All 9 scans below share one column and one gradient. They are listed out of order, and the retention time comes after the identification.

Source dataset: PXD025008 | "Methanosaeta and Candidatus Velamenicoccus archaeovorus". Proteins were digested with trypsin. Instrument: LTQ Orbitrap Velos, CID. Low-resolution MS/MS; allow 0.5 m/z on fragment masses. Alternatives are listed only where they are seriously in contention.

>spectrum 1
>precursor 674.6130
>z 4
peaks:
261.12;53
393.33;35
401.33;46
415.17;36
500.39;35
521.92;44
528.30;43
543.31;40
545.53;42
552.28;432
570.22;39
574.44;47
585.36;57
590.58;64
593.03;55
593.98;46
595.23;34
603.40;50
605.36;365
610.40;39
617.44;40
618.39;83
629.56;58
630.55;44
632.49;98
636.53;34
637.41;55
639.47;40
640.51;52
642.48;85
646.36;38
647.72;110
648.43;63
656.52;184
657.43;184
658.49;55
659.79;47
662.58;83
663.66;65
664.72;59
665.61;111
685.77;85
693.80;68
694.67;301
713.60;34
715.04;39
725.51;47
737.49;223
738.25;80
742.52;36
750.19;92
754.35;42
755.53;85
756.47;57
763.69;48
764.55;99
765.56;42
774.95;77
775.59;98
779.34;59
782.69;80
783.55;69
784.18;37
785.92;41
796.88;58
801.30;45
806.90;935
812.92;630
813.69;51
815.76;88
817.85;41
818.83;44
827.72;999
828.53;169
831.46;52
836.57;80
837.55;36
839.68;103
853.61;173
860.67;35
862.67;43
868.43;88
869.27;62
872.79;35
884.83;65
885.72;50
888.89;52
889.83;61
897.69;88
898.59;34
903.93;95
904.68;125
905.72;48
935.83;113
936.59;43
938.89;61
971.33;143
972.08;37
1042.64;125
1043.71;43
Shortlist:
* LFPGQVIATDPGIENGEDVLIVDRK [99%]
Fragment assignments:
- 827.72: y15++
- 552.28: y15+++
- 935.83: y17++
- 971.33: y18++
- 647.72: y18+++
- 812.92: y23+++
- 261.12: b2+
- 415.17: b4+
- 543.31: b5+
- 642.48: b6+
- 755.53: b7+
- 1042.64: b10+
- 737.49: b7-H2O+
- 1043.71: b10+ isotope
RT (min): 65.1

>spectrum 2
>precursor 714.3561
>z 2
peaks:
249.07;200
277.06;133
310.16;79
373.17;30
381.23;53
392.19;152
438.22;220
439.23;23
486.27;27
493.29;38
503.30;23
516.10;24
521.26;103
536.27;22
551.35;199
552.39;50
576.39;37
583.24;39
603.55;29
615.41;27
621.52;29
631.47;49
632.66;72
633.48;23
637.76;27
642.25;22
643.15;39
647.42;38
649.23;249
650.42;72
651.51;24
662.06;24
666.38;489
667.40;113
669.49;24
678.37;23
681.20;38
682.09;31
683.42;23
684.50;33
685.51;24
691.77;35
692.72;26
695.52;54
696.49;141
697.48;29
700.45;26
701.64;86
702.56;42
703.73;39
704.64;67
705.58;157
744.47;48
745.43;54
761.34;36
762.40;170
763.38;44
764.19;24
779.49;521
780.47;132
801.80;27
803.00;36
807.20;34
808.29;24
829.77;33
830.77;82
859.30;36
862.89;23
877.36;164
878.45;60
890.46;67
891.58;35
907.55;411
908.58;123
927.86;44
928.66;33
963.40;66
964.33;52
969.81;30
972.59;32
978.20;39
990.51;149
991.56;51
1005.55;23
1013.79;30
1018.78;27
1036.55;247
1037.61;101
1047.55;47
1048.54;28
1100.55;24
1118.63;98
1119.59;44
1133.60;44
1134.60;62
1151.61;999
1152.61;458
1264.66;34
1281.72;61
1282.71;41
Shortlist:
* YLDEQIDLGAYK [99%]
Fragment assignments:
- 310.16: y2+
- 381.23: y3+
- 438.22: y4+
- 551.35: y5+
- 666.38: y6+
- 779.49: y7+
- 907.55: y8+
- 1036.55: y9+
- 1151.61: y10+
- 277.06: b2+
- 392.19: b3+
- 521.26: b4+
- 649.23: b5+
- 762.40: b6+
- 877.36: b7+
- 990.51: b8+
- 1047.55: b9+
- 1118.63: b10+
- 1281.72: b11+
- 890.46: y8-NH3+
- 1133.60: y10-H2O+
- 1134.60: y10-NH3+
- 503.30: b4-H2O+
- 744.47: b6-H2O+
- 745.43: b6-NH3+
- 972.59: b8-H2O+
- 1100.55: b10-H2O+
- 249.07: a2+
- 493.29: a4+
- 705.58: p-H2O++
- 439.23: y4+ isotope
- 552.39: y5+ isotope
- 650.42: b5+ isotope
- 667.40: y6+ isotope
- 763.38: b6+ isotope
- 780.47: y7+ isotope
- 878.45: b7+ isotope
- 891.58: y8-NH3+ isotope
- 908.58: y8+ isotope
- 991.56: b8+ isotope
- 1037.61: y9+ isotope
- 1048.54: b9+ isotope
- 1119.59: b10+ isotope
- 1152.61: y10+ isotope
- 1282.71: b11+ isotope
RT (min): 51.3

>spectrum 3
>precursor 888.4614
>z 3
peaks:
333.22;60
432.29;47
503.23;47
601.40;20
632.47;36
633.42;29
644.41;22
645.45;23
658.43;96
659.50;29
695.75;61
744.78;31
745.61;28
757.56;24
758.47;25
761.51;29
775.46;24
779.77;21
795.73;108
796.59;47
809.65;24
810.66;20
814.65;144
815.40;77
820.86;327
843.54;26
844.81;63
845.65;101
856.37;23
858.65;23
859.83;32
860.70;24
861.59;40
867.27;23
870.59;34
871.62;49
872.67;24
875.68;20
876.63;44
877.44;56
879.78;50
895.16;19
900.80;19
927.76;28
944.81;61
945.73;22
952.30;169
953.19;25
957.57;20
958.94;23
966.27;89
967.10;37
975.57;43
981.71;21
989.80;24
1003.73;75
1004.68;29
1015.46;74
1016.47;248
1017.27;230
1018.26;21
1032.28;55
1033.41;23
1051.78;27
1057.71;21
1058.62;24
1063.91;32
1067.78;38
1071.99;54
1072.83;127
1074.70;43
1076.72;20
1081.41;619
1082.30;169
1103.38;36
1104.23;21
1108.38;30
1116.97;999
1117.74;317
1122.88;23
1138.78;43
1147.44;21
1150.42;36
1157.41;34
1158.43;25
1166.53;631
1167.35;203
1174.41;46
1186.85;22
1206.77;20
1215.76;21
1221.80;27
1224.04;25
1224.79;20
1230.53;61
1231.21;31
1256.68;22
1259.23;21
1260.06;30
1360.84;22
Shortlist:
* GFQVAEEDVVTVM[Oxidation]LEDKVGAAAAVAK [99%]
Fragment assignments:
- 601.40: y7+
- 658.43: y8+
- 757.56: y9+
- 795.73: y16++
- 952.30: y19++
- 1016.47: y20++
- 1081.41: y21++
- 1116.97: y22++
- 1166.53: y23++
- 820.86: y24+++
- 333.22: b3+
- 432.29: b4+
- 503.23: b5+
- 975.57: b9+
- 814.65: y24-H2O+++
- 659.50: y8+ isotope
RT (min): 66.4

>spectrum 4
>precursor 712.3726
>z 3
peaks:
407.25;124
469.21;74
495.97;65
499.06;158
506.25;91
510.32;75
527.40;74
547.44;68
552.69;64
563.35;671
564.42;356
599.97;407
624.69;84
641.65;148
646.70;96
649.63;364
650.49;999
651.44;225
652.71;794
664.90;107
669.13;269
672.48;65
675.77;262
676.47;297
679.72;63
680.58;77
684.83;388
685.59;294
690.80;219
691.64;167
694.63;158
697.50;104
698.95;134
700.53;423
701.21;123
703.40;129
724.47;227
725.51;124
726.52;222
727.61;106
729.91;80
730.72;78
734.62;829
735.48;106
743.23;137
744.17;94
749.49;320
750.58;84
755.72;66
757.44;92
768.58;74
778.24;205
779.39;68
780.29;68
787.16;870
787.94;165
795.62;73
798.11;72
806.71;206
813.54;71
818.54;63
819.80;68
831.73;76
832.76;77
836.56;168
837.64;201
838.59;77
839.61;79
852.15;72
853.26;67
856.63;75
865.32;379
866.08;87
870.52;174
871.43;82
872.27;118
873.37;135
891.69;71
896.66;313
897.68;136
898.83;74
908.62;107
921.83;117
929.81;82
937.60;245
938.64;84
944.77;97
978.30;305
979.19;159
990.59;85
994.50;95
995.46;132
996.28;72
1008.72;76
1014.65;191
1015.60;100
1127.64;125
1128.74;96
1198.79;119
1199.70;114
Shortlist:
* IPETMNAISGLATSVSGVLM[Oxidation]K [99%]
Fragment assignments:
- 407.25: y3+
- 506.25: y4+
- 563.35: y5+
- 749.49: y7+
- 836.56: y8+
- 937.60: y9+
- 1008.72: y10+
- 757.44: b7+
- 870.52: b8+
- 1014.65: b10+
- 1127.64: b11+
- 1198.79: b12+
- 599.97: b12++
- 787.16: b16++
- 865.32: b18++
- 921.83: b19++
- 818.54: y8-H2O+
- 684.83: b14-H2O++
- 734.62: b15-H2O++
- 650.49: y6+ or b13++
- 750.58: y7+ isotope
- 871.43: b8+ isotope
- 938.64: y9+ isotope
- 1015.60: b10+ isotope
- 1128.74: b11+ isotope
RT (min): 74.4

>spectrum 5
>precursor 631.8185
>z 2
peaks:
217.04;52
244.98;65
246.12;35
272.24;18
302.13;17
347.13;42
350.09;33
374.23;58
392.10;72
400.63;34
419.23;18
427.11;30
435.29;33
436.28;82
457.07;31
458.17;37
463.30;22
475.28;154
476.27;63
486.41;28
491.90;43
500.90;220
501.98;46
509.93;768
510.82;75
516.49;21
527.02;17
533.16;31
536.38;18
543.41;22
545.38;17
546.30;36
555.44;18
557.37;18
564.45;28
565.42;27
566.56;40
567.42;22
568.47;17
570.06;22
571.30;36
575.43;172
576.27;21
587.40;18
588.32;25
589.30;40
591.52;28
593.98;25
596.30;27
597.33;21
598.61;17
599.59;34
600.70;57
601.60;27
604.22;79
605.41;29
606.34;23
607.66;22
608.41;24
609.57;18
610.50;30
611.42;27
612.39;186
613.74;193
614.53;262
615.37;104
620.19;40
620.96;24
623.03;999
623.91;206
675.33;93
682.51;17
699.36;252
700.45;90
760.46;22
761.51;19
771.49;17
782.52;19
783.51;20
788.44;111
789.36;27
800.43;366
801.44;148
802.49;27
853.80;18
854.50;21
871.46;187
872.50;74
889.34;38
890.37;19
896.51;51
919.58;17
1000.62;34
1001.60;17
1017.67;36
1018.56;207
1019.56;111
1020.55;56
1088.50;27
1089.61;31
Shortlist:
* LMFATSHTQAR [99%]
Fragment assignments:
- 475.28: y4+
- 612.39: y5+
- 699.36: y6+
- 800.43: y7+
- 871.46: y8+
- 1018.56: y9+
- 509.93: y9++
- 575.43: y10++
- 463.30: b4+
- 564.45: b5+
- 788.44: b7+
- 1088.50: b10+
- 854.50: y8-NH3+
- 546.30: b5-H2O+
- 435.29: a4+
- 436.28: y8++ or b8-H2O++
- 500.90: y9-H2O++ or b9-NH3++
- 623.03: p-H2O++
- 476.27: y4+ isotope
- 700.45: y6+ isotope
- 789.36: b7+ isotope
- 801.44: y7+ isotope
- 872.50: y8+ isotope
- 1019.56: y9+ isotope
RT (min): 22.5

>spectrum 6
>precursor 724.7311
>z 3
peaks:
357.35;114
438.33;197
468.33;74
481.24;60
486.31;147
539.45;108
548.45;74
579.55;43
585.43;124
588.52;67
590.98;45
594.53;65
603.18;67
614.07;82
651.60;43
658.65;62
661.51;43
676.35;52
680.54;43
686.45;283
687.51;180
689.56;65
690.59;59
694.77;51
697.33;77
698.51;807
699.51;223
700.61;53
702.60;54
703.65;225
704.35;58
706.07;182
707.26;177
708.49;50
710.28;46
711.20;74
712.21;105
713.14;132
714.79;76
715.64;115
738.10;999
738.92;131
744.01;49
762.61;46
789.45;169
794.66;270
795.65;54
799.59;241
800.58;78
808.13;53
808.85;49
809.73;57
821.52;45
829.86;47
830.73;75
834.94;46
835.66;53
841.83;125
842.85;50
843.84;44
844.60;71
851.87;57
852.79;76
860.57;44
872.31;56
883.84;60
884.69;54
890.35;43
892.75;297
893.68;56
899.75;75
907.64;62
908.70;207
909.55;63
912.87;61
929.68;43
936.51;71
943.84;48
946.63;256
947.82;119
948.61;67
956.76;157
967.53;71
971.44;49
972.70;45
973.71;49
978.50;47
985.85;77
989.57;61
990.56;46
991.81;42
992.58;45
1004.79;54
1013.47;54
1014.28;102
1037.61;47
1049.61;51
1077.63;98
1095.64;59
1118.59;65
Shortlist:
* FLKPVIPGDQMM[Oxidation]ITVEPIK [95%]
Fragment assignments:
- 357.35: y3+
- 686.45: y6+
- 799.59: y7+
- 946.63: y8+
- 1077.63: y9+
- 738.10: y13++
- 892.75: y16++
- 956.76: y17++
- 698.51: b6+
- 967.53: b9+
- 1095.64: b10+
- 614.07: b11++
- 908.70: b16++
- 486.31: y4+ or b4+
- 539.45: y9++ or b10-H2O++
- 585.43: y5+ or b5+
- 794.66: y14++ or b14++
- 699.51: b6+ isotope
- 800.58: y7+ isotope
- 947.82: y8+ isotope
RT (min): 57.8

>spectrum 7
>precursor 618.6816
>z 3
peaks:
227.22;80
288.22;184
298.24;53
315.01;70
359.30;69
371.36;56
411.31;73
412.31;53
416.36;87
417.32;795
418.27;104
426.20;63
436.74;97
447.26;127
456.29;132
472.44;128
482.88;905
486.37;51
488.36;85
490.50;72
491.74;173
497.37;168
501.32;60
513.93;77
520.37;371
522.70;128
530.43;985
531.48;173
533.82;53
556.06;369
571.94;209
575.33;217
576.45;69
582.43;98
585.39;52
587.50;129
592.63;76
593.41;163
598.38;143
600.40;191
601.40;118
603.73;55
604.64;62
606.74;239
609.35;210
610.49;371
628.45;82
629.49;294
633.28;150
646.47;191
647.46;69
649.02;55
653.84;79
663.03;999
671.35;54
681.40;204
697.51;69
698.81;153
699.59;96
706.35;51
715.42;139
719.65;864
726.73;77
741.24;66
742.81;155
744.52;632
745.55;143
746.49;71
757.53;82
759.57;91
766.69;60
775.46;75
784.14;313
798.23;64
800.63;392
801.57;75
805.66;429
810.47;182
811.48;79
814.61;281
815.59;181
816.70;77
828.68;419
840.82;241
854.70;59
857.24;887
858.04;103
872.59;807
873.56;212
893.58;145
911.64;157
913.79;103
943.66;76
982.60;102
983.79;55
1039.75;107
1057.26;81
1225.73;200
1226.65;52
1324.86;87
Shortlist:
* LIAQAIAETAGADVLELR [99%]
Fragment assignments:
- 288.22: y2+
- 417.32: y3+
- 530.43: y4+
- 629.49: y5+
- 744.52: y6+
- 815.59: y7+
- 872.59: y8+
- 943.66: y9+
- 472.44: y9++
- 587.50: y11++
- 814.61: y16++
- 227.22: b2+
- 298.24: b3+
- 497.37: b5+
- 610.49: b6+
- 681.40: b7+
- 810.47: b8+
- 911.64: b9+
- 456.29: b9++
- 982.60: b10+
- 491.74: b10++
- 1039.75: b11+
- 520.37: b11++
- 556.06: b12++
- 1225.73: b13+
- 1324.86: b14+
- 663.03: b14++
- 719.65: b15++
- 784.14: b16++
- 840.82: b17++
- 513.93: y10-H2O++
- 805.66: y16-H2O++
- 593.41: b6-NH3+
- 893.58: b9-H2O+
- 482.88: b10-H2O++
- 582.43: a6+
- 418.27: y3+ isotope
- 531.48: y4+ isotope
- 745.55: y6+ isotope
- 811.48: b8+ isotope
- 816.70: y7+ isotope
- 873.56: y8+ isotope
- 983.79: b10+ isotope
- 1226.65: b13+ isotope
RT (min): 74.2

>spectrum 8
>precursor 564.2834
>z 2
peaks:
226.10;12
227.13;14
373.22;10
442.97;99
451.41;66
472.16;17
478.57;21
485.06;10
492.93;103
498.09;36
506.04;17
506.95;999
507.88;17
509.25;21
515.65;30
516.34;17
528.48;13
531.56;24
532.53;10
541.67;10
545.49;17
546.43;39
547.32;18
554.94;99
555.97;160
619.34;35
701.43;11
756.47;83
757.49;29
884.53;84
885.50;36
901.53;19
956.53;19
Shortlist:
* RSEVFHQQP [98%]
Fragment assignments:
- 509.25: y4+
- 619.34: b5+
- 756.47: b6+
- 506.95: b8++
- 442.97: y7++ or b7++
- 884.53: b7+ or y7+
- 757.49: b6+ isotope
RT (min): 14.5

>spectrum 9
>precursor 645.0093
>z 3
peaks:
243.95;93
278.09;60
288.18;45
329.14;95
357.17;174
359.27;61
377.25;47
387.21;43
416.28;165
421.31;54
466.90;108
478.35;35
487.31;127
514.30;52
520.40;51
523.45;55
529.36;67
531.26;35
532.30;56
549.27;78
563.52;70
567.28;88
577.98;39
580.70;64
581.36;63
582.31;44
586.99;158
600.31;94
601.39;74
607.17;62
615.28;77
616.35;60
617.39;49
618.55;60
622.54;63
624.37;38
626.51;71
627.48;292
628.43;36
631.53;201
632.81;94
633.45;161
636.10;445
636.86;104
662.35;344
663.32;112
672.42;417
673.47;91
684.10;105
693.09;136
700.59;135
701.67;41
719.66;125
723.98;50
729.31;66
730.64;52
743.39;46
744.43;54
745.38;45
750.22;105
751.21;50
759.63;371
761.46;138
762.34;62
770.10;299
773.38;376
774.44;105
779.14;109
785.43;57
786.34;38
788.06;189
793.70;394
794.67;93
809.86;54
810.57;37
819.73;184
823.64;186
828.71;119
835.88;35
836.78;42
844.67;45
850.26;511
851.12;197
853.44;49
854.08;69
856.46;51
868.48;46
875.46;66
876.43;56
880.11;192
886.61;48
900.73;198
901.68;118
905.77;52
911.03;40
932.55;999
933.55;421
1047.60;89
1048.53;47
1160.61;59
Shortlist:
* YNVTAIVDGGGLTGQAGALR [99%]
Fragment assignments:
- 288.18: y2+
- 359.27: y3+
- 416.28: y4+
- 487.31: y5+
- 672.42: y7+
- 773.38: y8+
- 886.61: y9+
- 529.36: y12++
- 586.99: y13++
- 636.10: y14++
- 693.09: y15++
- 828.71: y18++
- 278.09: b2+
- 377.25: b3+
- 478.35: b4+
- 549.27: b5+
- 662.35: b6+
- 761.46: b7+
- 1047.60: b11+
- 1160.61: b12+
- 631.53: b13++
- 759.63: b16++
- 788.06: b17++
- 823.64: b18++
- 880.11: b19++
- 868.48: y9-H2O+
- 627.48: y14-H2O++
- 684.10: y15-H2O++
- 770.10: y17-H2O++
- 531.26: b5-H2O+
- 532.30: b5-NH3+
- 743.39: b7-H2O+
- 744.43: b7-NH3+
- 779.14: y17++ or b17-H2O++
- 663.32: b6+ isotope
- 673.47: y7+ isotope
- 762.34: b7+ isotope
- 774.44: y8+ isotope
- 1048.53: b11+ isotope
RT (min): 57.8